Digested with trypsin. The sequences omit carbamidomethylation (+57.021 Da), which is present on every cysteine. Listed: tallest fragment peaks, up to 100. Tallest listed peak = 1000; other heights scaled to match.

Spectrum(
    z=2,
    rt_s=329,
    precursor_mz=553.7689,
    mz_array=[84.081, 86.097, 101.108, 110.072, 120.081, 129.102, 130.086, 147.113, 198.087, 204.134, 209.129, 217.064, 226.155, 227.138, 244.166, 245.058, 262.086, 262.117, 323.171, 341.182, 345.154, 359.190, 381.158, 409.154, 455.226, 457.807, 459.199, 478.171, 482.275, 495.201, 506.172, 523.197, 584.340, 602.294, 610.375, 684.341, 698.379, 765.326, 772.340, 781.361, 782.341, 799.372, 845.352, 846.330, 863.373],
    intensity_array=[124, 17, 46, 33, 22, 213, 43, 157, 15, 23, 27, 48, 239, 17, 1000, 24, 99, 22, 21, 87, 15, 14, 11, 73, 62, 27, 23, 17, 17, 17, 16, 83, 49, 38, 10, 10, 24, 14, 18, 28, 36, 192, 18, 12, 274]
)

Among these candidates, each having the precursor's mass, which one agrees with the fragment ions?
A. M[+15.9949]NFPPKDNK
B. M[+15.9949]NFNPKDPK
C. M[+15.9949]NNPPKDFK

Answer: B, M[+15.9949]NFNPKDPK.

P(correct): 0.99
Interpreted peaks: y1 at 147.113, y2 at 244.166, y3 at 359.190, y5 at 584.340, y6 at 698.379, b2 at 262.086, b3 at 409.154, b4 at 523.197, b7 at 863.373, y1-H2O at 129.102, y1-NH3 at 130.086, y2-H2O at 226.155, y2-NH3 at 227.138, y3-H2O at 341.182, b2-CH4SO at 198.087, b2-NH3 at 245.058, b3-CH4SO at 345.154, b4-CH4SO at 459.199, b4-NH3 at 506.172, b6-CH4SO at 684.341, b7-CH4SO at 799.372, a3 at 381.158, a4 at 495.201, int. NF at 262.117, int. NPKD at 455.226, imm K-NH3 at 84.081, imm K at 101.108, imm F at 120.081